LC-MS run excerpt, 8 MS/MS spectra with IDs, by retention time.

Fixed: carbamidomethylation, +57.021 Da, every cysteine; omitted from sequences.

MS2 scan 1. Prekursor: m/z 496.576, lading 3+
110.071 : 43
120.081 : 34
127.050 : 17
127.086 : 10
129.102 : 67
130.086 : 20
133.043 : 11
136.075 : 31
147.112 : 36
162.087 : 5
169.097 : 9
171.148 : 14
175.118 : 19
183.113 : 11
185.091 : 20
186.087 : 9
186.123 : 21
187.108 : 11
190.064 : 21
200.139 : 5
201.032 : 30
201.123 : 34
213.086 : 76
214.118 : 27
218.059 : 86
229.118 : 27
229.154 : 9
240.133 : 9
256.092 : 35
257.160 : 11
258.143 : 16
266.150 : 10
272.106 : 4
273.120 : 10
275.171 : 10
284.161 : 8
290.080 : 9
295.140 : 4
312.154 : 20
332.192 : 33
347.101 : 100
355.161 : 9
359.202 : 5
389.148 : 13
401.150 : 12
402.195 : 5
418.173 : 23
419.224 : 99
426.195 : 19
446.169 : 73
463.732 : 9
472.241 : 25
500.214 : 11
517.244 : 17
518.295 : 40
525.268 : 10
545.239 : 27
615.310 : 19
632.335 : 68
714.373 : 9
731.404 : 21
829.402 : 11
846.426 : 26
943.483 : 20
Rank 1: GCEVVPDVNVSGQK
Est. probability: 99%
Explained intensity: 79%
Organism: Homo sapiens
Order taken from the database: G1-C2
Annotated peaks:
- y1 +K, 147.112
- y2 +Q, 275.171
- y3 +G, 332.192
- y4 +S, 419.224
- y5 +V, 518.295
- y6 +N, 632.335
- y7 +V, 731.404
- y8 +D, 846.426
- y9 +P, 943.483
- y9^2+, 472.241
- b2 +GC, 218.059
- b3 +E, 347.101
- b4 +V, 446.169
- b5 +V, 545.239
- y1-H2O, 129.102
- y1-NH3, 130.086
- y2-H2O, 257.160
- y2-NH3, 258.143
- y4-NH3, 402.195
- y6-NH3, 615.310
- y7-NH3, 714.373
- y8-NH3, 829.402
- y9-NH3^2+, 463.732
- a2, 190.064
- a4, 418.173
- a5, 517.244
- VS-H2O internal, 169.097
- PD-CO internal, 185.091
- GQ internal, 186.087
- VN-CO internal, 186.123
- VS internal, 187.108
- EV-CO internal, 201.123
- PD internal, 213.086
- VN internal, 214.118
- EV internal, 229.118
- SGQ internal, 273.120
- CE internal, 290.080
- VPD internal, 312.154
- CEV internal, 389.148
- PDVN internal, 426.195
- PDVNV internal, 525.268
- imm C(cam), 133.043

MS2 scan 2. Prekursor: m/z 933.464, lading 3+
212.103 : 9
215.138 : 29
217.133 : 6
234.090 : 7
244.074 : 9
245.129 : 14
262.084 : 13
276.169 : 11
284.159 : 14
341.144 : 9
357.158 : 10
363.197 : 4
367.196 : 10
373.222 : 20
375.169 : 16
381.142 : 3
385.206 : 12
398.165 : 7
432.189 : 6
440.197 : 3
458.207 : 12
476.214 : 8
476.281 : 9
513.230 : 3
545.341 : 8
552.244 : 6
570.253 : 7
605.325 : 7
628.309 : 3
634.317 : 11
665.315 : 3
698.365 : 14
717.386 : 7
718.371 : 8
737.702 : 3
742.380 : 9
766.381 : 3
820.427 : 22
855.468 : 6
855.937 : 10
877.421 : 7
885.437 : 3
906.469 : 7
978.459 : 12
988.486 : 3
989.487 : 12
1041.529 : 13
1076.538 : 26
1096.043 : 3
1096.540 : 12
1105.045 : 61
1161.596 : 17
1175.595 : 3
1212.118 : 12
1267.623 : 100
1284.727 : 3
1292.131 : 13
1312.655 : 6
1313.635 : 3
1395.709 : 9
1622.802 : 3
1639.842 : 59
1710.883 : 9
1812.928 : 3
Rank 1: TLCTLGPNETAPFKPEGELHELSTR as its M+1 isotope
Est. probability: 90%
Explained intensity: 82%
Organism: Homo sapiens
Order taken from the database: T1-L2, P7-E9, P12-F13, P15-E16, G17-E18, T24-R25
Annotated peaks:
- y2 +TR, 276.169
- y3 +S, 363.197
- y4 +L, 476.281
- y5 +E, 605.325
- y6 +H, 742.380
- y7 +L, 855.468
- y9 +GE, 1041.529
- y11 +PE, 1267.623
- y11^2+, 634.317
- y12 +K, 1395.709
- y12^2+, 698.365
- y14 +PF, 1639.842
- y14^2+, 820.427
- y15 +A, 1710.883
- y15^2+, 855.937
- y16^2+ +T, 906.469
- y19^2+ +PNE, 1076.538
- y20^2+ +G, 1105.045
- y21^2+ +L, 1161.596
- y22^2+ +T, 1212.118
- y23^2+ +C, 1292.131
- b2 +TL, 215.138
- b3 +C, 375.169
- b4 +T, 476.214
- y14-NH3, 1622.802
- y20-H2O^2+, 1096.043
- y20-NH3^2+, 1096.540
- b3-H2O, 357.158
- b4-H2O, 458.207
- b6-H2O, 628.309
- PN internal, 212.103
- PF-CO internal, 217.133
- CT-CO internal, 234.090
- CT-H2O internal, 244.074
- PF internal, 245.129
- CT internal, 262.084
- PNE internal, 341.144
- PFK internal, 373.222
- GPNE internal, 398.165
- CTLG internal, 432.189
- PNETA internal, 513.230

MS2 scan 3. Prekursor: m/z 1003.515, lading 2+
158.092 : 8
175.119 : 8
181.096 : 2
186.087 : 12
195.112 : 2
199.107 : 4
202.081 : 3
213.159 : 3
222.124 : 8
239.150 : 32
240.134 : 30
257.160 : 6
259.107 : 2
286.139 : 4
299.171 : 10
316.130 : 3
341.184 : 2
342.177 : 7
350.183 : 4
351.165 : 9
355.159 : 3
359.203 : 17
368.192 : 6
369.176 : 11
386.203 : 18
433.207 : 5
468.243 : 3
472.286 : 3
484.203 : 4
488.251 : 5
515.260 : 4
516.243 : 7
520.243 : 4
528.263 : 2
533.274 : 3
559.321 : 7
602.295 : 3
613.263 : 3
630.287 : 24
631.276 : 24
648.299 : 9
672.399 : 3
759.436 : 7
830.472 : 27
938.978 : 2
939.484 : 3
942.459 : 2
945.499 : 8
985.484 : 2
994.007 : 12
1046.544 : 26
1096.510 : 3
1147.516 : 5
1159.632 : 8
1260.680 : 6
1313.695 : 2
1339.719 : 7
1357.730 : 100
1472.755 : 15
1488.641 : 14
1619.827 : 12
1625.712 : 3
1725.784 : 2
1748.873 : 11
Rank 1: QKEFDPTITDASLSLPSR as its M+1 isotope
Est. probability: 90%
Explained intensity: 81%
Organism: Homo sapiens
Order taken from the database: P16-S17
Annotated peaks:
- y1 +R, 175.119
- y3 +PS, 359.203
- y4 +L, 472.286
- y5 +S, 559.321
- y6 +L, 672.399
- y7 +S, 759.436
- y8 +A, 830.472
- y9 +D, 945.499
- y10 +T, 1046.544
- y11 +I, 1159.632
- y12 +T, 1260.680
- y13 +P, 1357.730
- y14 +D, 1472.755
- y15 +F, 1619.827
- y16 +E, 1748.873
- y17^2+ +K, 938.978
- b2 +QK, 257.160
- b3 +E, 386.203
- b4 +F, 533.274
- b5 +D, 648.299
- y1-NH3, 158.092
- y3-NH3, 342.177
- y13-H2O, 1339.719
- b2-H2O, 239.150
- b2-NH3, 240.134
- b3-H2O, 368.192
- b3-NH3, 369.176
- b4-H2O, 515.260
- b4-NH3, 516.243
- b5-H2O, 630.287
- b5-NH3, 631.276
- b8-NH3, 942.459
- parent-H2O^2+, 994.007
- PT-H2O internal, 181.096
- PT internal, 199.107
- KEFD internal, 520.243
- PTITD internal, 528.263
- y17^2+ iso1, 939.484

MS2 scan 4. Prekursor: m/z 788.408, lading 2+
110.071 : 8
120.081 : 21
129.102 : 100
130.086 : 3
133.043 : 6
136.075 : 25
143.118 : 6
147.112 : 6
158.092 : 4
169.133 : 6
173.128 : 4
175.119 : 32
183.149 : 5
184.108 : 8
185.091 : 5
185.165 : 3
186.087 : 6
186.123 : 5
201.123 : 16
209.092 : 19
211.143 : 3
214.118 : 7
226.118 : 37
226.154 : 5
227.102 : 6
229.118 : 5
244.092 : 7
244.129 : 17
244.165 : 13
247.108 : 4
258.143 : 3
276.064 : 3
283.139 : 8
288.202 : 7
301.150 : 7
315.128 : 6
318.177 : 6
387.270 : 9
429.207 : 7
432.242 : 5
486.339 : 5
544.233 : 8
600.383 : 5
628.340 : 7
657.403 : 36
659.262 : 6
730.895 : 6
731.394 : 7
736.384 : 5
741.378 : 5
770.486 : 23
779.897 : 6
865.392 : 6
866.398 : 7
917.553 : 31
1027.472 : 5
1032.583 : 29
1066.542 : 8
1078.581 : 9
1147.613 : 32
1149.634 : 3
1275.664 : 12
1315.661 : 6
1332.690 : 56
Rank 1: DKGQDDFLGNVVLR
Est. probability: 99%
Explained intensity: 58%
Organism: Homo sapiens
Order taken from the database: none
Annotated peaks:
- y1 +R, 175.119
- y2 +L, 288.202
- y3 +V, 387.270
- y4 +V, 486.339
- y5 +N, 600.383
- y6 +G, 657.403
- y7 +L, 770.486
- y8 +F, 917.553
- y9 +D, 1032.583
- y10 +D, 1147.613
- y11 +Q, 1275.664
- y12 +G, 1332.690
- y13^2+ +K, 730.895
- b2 +DK, 244.129
- b3 +G, 301.150
- b4 +Q, 429.207
- b5 +D, 544.233
- b6 +D, 659.262
- y1-NH3, 158.092
- y12-NH3, 1315.661
- b2-H2O, 226.118
- b2-NH3, 227.102
- b3-H2O, 283.139
- parent-NH3^2+, 779.897
- GQ internal, 186.087
- KG internal, 186.123
- NV internal, 214.118
- QD internal, 244.092
- imm F, 120.081
- y13^2+ iso1, 731.394

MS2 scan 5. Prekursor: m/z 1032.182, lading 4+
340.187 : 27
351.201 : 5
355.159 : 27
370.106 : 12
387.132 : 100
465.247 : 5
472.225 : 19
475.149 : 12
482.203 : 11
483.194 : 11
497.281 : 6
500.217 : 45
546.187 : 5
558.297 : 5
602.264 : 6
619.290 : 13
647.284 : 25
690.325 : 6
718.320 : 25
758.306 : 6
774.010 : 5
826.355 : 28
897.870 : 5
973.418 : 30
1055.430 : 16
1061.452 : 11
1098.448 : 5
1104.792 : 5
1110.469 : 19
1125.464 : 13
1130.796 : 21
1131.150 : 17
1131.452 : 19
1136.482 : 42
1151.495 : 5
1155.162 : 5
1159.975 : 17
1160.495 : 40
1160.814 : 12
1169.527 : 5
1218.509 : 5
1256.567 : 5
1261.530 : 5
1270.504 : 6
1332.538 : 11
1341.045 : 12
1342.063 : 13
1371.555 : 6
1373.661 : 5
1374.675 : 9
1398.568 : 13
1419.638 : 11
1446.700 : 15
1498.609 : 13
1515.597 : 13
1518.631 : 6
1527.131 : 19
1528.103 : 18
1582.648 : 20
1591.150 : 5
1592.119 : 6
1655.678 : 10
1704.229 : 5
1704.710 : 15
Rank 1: CPELFAPEQGSLDCSDTRGEFNVGSTCHFSCDNGFK
Est. probability: 90%
Explained intensity: 50%
Organism: Homo sapiens
Order taken from the database: C1-E3, P7-E8, Q9-C14, S15-D16, T17-E20, F21-D32, G34-K36
Annotated peaks:
- y3 +GFK, 351.201
- y4 +N, 465.247
- y20^2+, 1160.495
- y20^3+, 774.010
- y22^2+ +SD, 1261.530
- y28^3+, 1061.452
- y30^2+ +PE, 1704.710
- b3 +CPE, 387.132
- b4 +L, 500.217
- b5 +F, 647.284
- b6 +A, 718.320
- b20^2+, 1125.464
- y13-H2O, 1498.609
- y20-H2O^2+, 1151.495
- y23-H2O^2+, 1332.538
- y27-H2O^2+, 1518.631
- y28-H2O^2+, 1582.648
- b4-H2O, 482.203
- b9-NH3, 1055.430
- a4, 472.225
- a5, 619.290
- a6, 690.325
- PEL internal, 340.187
- PEQ internal, 355.159

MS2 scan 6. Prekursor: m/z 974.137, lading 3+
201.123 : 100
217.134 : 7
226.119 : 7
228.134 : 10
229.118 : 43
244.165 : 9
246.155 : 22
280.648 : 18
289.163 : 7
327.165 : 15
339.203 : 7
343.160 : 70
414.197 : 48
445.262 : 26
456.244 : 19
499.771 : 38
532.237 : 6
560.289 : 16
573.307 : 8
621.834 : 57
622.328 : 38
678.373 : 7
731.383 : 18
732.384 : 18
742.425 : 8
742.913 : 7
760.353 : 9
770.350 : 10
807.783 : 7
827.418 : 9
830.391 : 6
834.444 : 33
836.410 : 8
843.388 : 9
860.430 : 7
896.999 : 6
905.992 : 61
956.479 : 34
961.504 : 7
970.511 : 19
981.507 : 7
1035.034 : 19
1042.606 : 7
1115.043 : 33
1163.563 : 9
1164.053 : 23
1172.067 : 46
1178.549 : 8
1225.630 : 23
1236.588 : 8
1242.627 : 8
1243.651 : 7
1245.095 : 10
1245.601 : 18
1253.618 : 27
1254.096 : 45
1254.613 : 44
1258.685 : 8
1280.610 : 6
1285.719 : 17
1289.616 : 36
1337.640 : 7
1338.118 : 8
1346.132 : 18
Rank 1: DINAYNCEEPTEKLPFPIIDDRNR as its M+1 isotope
Est. probability: 90%
Explained intensity: 58%
Organism: Homo sapiens
Order taken from the database: D1-I2, P10-E12, P17-D20, N23-R24
Annotated peaks:
- y2 +NR, 289.163
- y3 +R, 445.262
- y4 +D, 560.289
- y4^2+, 280.648
- y8^2+, 499.771
- y9^2+ +F, 573.307
- y10^2+ +P, 621.834
- y11^2+ +L, 678.373
- y12^2+ +K, 742.425
- y15^2+ +PTE, 905.992
- y16^2+ +E, 970.511
- y17^2+ +E, 1035.034
- y18^2+ +C, 1115.043
- y19^2+ +N, 1172.067
- y22^2+ +NAY, 1346.132
- b2 +DI, 229.118
- b3 +N, 343.160
- b4 +A, 414.197
- y8-NH3, 981.507
- y10-NH3, 1225.630
- y16-H2O^2+, 961.504
- y19-NH3^2+, 1163.563
- y20-NH3^2+, 1245.095
- y21-NH3^2+, 1280.610
- y22-NH3^2+, 1337.640
- a2, 201.123
- IN internal, 228.134
- PTEK internal, 456.244
- y20-NH3^2+ iso1, 1245.601

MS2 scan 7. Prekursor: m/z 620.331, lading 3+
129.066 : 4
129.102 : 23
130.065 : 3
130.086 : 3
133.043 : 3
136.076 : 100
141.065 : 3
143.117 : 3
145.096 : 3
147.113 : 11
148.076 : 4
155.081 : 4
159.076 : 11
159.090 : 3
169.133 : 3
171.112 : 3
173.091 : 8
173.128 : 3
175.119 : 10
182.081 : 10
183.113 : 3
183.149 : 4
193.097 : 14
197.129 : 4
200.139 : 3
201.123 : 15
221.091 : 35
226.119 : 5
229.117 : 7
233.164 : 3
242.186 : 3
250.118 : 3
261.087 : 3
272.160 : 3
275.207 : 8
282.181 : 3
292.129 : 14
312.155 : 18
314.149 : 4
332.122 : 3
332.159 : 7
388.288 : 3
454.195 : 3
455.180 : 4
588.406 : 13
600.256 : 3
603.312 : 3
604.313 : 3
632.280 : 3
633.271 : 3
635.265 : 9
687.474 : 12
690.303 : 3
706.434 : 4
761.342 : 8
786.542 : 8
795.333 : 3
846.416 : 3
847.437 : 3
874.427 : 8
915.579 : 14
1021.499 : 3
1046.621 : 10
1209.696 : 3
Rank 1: YGAATANYMEVVSLLKK as its M+1 isotope
Est. probability: 90%
Explained intensity: 65%
Organism: Homo sapiens
Order taken from the database: Y1-G2, A4-N7, S13-L14
Annotated peaks:
- y1 +K, 147.113
- y2 +K, 275.207
- y3 +L, 388.288
- y5 +SL, 588.406
- y6 +V, 687.474
- y7 +V, 786.542
- y8 +E, 915.579
- y9 +M, 1046.621
- y10 +Y, 1209.696
- b2 +YG, 221.091
- b3 +A, 292.129
- y1-H2O, 129.102
- y1-NH3, 130.086
- b8-NH3, 795.333
- b16-H2O^2+, 847.437
- a2, 193.097
- GA internal, 129.066
- AT-CO internal, 145.096
- AT-H2O internal, 155.081
- AT internal, 173.091
- SL-CO internal, 173.128
- SL-H2O internal, 183.113
- SL internal, 201.123
- EV internal, 229.117
- LK internal, 242.186
- ME internal, 261.087
- imm Y, 136.076

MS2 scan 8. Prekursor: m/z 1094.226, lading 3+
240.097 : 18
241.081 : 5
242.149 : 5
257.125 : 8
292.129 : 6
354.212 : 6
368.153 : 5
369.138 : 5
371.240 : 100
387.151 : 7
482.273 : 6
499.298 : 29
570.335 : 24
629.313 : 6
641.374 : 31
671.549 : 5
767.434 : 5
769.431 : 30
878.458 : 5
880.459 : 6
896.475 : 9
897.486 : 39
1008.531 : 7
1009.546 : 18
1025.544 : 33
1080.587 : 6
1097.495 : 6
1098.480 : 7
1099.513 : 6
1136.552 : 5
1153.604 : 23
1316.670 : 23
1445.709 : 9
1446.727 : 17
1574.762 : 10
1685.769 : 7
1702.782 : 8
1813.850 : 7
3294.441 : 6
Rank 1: GPLGLTDLELAQQLQQEEYQQQQAAQPVR as its M+1 isotope
Est. probability: 85%
Explained intensity: 85%
Organism: Homo sapiens
Order taken from the database: G1-L8, Q12-Q15, P27-R29
Annotated peaks:
- y3 +PVR, 371.240
- y4 +Q, 499.298
- y5 +A, 570.335
- y6 +A, 641.374
- y7 +Q, 769.431
- y8 +Q, 897.486
- y9 +Q, 1025.544
- y10 +Q, 1153.604
- y11 +Y, 1316.670
- y12 +E, 1445.709
- y13 +E, 1574.762
- y14 +Q, 1702.782
- b8, 767.434
- b9 +E, 896.475
- b10 +L, 1009.546
- b11 +A, 1080.587
- y3-NH3, 354.212
- y4-NH3, 482.273
- y8-NH3, 880.459
- y9-NH3, 1008.531
- y14-NH3, 1685.769
- y15-NH3, 1813.850
- b9-H2O, 878.458
- QL internal, 242.149
- QQ internal, 257.125
- YQ internal, 292.129
- QEE-H2O internal, 369.138
- QEE internal, 387.151

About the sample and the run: Sample from Homo sapiens. Sample conditions: clinical group: rheumatoid arthritis; material: CD56+ NK cells; treatment: tocilizumab; time: 4 months; method: LC-MS/MS Q Exactive. enzyme=trypsin. For these spectra the fragmentation method was HCD.